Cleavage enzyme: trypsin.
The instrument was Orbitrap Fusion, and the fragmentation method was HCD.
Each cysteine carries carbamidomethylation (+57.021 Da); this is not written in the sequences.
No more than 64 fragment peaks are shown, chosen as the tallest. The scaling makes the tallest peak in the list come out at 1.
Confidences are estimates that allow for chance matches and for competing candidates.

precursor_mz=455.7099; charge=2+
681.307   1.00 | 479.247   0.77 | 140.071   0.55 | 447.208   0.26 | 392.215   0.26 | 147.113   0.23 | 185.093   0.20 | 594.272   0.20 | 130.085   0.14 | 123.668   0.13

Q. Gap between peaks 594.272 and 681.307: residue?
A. The residue mass of serine (S) is 87.032, which matches the gap of 87.035.

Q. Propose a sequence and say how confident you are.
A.
1) QTSDSSSAK, 99%

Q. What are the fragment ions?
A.
130.09	y1-NH3
147.11	y1
392.22	y4
479.25	y5
594.27	y6
681.31	y7